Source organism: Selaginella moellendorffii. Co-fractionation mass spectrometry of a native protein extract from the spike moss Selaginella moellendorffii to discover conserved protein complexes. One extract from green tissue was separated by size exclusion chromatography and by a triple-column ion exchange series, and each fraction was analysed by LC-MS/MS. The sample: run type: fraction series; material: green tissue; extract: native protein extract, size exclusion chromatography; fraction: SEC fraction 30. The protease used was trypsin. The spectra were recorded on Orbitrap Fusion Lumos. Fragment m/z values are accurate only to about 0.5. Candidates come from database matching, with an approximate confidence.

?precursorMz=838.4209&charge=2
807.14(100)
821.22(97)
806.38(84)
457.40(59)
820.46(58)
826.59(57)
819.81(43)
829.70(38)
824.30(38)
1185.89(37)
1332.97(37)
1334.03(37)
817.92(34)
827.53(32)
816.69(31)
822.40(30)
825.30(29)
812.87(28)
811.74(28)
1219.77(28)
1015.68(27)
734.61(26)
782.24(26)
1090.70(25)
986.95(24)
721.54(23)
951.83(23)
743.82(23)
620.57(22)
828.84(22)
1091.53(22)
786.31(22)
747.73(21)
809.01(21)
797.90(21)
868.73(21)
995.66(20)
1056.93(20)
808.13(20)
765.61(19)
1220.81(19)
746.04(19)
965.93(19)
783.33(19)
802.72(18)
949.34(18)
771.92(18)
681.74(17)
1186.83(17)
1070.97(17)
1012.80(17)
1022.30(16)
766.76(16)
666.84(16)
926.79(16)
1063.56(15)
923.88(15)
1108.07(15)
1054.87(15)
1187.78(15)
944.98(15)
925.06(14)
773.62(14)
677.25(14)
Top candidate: FPVFGLFM(+15.99)TYPGQR
Confidence: 0.90
Chemical formula: C81H114N18O19S
Calculated monoisotopic mass: 1674.8228 Da
Error: +2.6 ppm
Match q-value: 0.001
Fragment matches:
807.14(100) "n/a"
821.22(97) "n/a"
806.38(84) "n/a"
457.40(59) "y4"
820.46(58) "n/a"
826.59(57) "n/a"
819.81(43) "n/a"
829.70(38) "precursor-H2O++"
824.30(38) "n/a"
1185.89(37) "y10"
1332.97(37) "y11"
1334.03(37) "y11 M+1"
817.92(34) "n/a"
827.53(32) "n/a"
816.69(31) "n/a"
822.40(30) "n/a"
825.30(29) "n/a"
812.87(28) "n/a"
811.74(28) "n/a"
1219.77(28) "b10"
1015.68(27) "y8"
734.61(26) "n/a"
782.24(26) "n/a"
1090.70(25) "n/a"
986.95(24) "n/a"
721.54(23) "y6"
951.83(23) "n/a"
743.82(23) "n/a"
620.57(22) "y5"
828.84(22) "n/a"
1091.53(22) "n/a"
786.31(22) "n/a"
747.73(21) "n/a"
809.01(21) "n/a"
797.90(21) "n/a"
868.73(21) "n/a"
995.66(20) "n/a"
1056.93(20) "n/a"
808.13(20) "n/a"
765.61(19) "n/a"
1220.81(19) "b10 M+1"
746.04(19) "n/a"
965.93(19) "n/a"
783.33(19) "n/a"
802.72(18) "n/a"
949.34(18) "n/a"
771.92(18) "n/a"
681.74(17) "n/a"
1186.83(17) "y10 M+1"
1070.97(17) "n/a"
1012.80(17) "n/a"
1022.30(16) "n/a"
766.76(16) "n/a"
666.84(16) "n/a"
926.79(16) "n/a"
1063.56(15) "n/a"
923.88(15) "n/a"
1108.07(15) "n/a"
1054.87(15) "n/a"
1187.78(15) "n/a"
944.98(15) "n/a"
925.06(14) "n/a"
773.62(14) "n/a"
677.25(14) "n/a"